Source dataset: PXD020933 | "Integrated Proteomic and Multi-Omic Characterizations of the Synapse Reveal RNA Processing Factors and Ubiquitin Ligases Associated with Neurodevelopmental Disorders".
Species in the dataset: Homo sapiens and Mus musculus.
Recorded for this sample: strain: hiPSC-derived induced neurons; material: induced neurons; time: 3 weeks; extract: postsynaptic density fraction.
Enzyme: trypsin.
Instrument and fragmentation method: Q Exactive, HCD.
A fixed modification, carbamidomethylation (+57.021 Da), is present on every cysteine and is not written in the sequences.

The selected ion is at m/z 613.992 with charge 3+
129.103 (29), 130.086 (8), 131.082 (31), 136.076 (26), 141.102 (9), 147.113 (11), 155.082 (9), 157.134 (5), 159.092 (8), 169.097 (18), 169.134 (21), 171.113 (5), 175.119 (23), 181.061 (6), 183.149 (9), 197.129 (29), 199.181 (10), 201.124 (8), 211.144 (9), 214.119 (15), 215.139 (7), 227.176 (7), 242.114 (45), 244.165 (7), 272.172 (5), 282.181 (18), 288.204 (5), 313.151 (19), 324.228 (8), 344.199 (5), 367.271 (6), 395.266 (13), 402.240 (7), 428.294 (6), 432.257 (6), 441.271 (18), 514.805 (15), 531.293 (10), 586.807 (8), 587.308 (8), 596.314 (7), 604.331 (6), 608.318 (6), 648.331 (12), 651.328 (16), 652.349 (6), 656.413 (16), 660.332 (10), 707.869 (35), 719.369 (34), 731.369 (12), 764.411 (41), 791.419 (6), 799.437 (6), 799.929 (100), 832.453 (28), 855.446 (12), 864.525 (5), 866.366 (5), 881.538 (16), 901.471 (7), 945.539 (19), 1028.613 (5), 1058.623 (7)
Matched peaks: 175.119 y(1); 531.293 y(4); 660.332 y(5); 731.369 y(6); 901.471 y(8); 586.807 y(10)++; 651.328 y(11)++; 707.869 y(12)++; 764.411 y(13)++; 799.929 y(14)++; 242.114 b(2); 313.151 b(3); 791.419 y(14)-NH3++; 855.446 y(15)-NH3++; 214.119 a(2); 608.318 prec-NH3+++; 587.308 y(10)++ 13C
Candidate sequences:
#1 [Delta:H(2)C(2)]-SQALLERDGLAEEVQR: 75%